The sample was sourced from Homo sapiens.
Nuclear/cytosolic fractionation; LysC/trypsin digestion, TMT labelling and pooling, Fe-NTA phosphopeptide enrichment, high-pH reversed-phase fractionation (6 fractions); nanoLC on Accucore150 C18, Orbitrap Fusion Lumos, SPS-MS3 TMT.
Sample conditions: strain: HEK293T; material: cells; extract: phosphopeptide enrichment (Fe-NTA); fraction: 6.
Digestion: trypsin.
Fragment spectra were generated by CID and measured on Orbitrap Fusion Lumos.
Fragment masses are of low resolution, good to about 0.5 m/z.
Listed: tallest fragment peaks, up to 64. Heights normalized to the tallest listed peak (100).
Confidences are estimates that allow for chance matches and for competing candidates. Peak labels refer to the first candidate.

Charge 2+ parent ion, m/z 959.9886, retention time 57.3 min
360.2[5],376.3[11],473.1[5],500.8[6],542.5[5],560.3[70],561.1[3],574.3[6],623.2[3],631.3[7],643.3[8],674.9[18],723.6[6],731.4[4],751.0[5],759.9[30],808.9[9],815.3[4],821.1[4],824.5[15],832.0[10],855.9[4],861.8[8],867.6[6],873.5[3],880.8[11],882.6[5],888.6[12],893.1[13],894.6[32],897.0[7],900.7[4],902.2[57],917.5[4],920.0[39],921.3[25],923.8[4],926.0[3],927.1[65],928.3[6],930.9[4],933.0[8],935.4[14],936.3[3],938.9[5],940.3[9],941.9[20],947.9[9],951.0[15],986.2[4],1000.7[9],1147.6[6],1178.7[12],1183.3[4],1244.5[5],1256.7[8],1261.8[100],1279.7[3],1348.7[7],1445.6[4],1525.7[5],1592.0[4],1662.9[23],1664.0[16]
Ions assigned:
376.3: y1
808.9: y10++
873.5: y11++
360.2: b3
473.1: b4
1178.7: b8
643.3: y4-H3PO4
1000.7: y5-H3PO4
1147.6: y6-H3PO4
1348.7: y8-H3PO4
674.9: y8-H3PO4++
731.4: y9-H3PO4++
759.9: y10-H3PO4++
824.5: y11-H3PO4++
1445.6: b11-H3PO4
1525.7: b11-H2O
560.3: b5 or y3
1261.8: y7-H3PO4 or b9-H3PO4
951.0: precursor-H2O++
Proposed peptides: {"(+42.01)-MEGISNFK(+229.16)T(+79.97)PSK(+229.16)": "75%", "(+42.01)-MEGISNFK(+229.16)TPS(+79.97)K(+229.16)": "20%"}
Protein match: Lymphokine-activated killer T-cell-originated protein kinase (PBK, Q96KB5); Taxon: Homo sapiens; Observed mass: 1917.963 Da